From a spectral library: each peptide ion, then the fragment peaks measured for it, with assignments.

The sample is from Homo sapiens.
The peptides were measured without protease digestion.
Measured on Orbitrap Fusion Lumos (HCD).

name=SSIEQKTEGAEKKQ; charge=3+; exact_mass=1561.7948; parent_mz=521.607
129.066,7[y(1)-H2O] 129.102,51
147.076,33[y(1)] 149.045,12
151.058,7 151.069,23
151.077,19 151.087,7
167.055,9 173.128,12
175.071,20[b(2)] 178.251,20
178.261,100 223.064,10
224.064,6 226.154,5
243.133,6 270.144,18[b(3)-H2O]
275.171,7[y(2)] 281.050,8
283.048,7 299.061,26
300.061,32 301.058,33
330.687,6[y(6)++] 346.974,6
361.025,7 400.558,10
400.891,11 403.266,8[y(3)]
416.036,6 417.034,14
418.034,21 463.584,24[y(12)+++]
464.794,8 464.961,11
465.130,12 485.358,25
487.252,5[int. EQKT] 492.593,10[y(13)+++]
506.790,7 509.780,8[y(9)++]
513.343,9 515.600,14[p-H2O+++]
518.456,8 532.309,7[y(4)]
556.291,5 564.805,8[y(10)-H2O++]
565.295,21[y(10)-NH3++] 573.807,20[y(10)++]
606.140,6 621.316,7
624.031,5 629.325,31[y(11)-H2O++]
638.330,56[y(11)++] 642.031,6
660.366,19[y(6)] 686.364,6[y(12)-NH3++]
694.872,48[y(12)++] 695.375,48[y(12)++ isotope]
713.297,7 738.386,12[y(13)++]
890.458,11[y(8)] 1018.550,6[y(9)]
Assignment confidence: 99%

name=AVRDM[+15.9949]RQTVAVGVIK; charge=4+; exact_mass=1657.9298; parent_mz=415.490
120.081,14 129.102,57[y(1)-H2O]
130.086,14[y(1)-NH3] 136.075,65
143.118,20[a(2)] 147.112,34[y(1)]
156.077,6 157.097,6
171.112,9[b(2)] 173.128,8
175.119,19 178.254,94
178.264,49 178.271,6
202.107,31 207.112,21
216.123,35 217.133,7
228.134,6[int. AVG] 242.186,7[y(2)-H2O]
245.127,6 256.165,10[int. VGV]
260.196,49[y(2)] 283.143,6
288.202,37 299.207,8
310.492,7 316.167,10
319.495,8 325.170,7
325.499,8[b(8)+++] 327.200,7[int. VAVG]
343.186,10 344.975,16
349.189,8 359.265,7[y(3)]
388.695,9 403.229,11
437.220,16[b(7)++] 441.748,14
442.240,21[b(4)] 446.739,6
455.744,12 465.730,10
473.747,24 478.739,18[b(8)-H2O++]
487.744,64[b(8)++] 491.284,17
501.268,8 505.280,15
515.266,10 515.354,31[y(5)]
523.281,33 526.801,20
536.787,7 537.279,49[b(9)++]
540.798,39 558.800,44
572.797,100[b(10)++] 576.296,13
586.391,31[y(6)] 630.351,7
650.838,6[b(12)++] 931.482,5
Assignment confidence: 99%

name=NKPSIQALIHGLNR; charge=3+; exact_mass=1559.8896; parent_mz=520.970
115.039,3 116.070,2
120.081,5 129.102,30
131.070,8 133.086,12
136.076,4 159.065,4
167.055,7 175.096,18
177.112,4 178.258,100
184.108,8 185.092,4
187.107,12 198.123,6
202.107,2 209.092,18
219.122,15 223.063,3
225.135,3[b(2)-H2O] 226.118,16[b(2)-NH3]
229.154,8 237.133,3
239.148,4 243.145,6[b(2)]
263.148,6 280.165,2[int. PSI-H2O]
298.175,2[int. PSI] 298.666,5[y(5)++]
299.061,17 301.058,15
307.174,3 309.154,2
346.973,2 354.227,3
355.890,2 356.224,3
361.025,3 417.033,9
426.236,3[int. PSIQ] 440.257,3[y(12)+++]
459.268,10[y(4)] 460.305,3
485.258,5 494.956,2
497.272,3[int. PSIQA] 503.270,22
503.343,4 515.295,4[p-NH3+++]
567.842,4[y(10)++] 581.323,5
594.957,3 596.325,20[y(5)]
610.356,4[int. PSIQAL] 611.357,8[y(11)++]
651.372,4[y(12)-NH3++] 659.882,58[y(12)++]
674.353,24 709.411,10[y(6)]
739.411,3[b(7)] 822.496,9[y(7)]
893.531,9[y(8)] 1021.589,8[y(9)]
Assignment confidence: 99%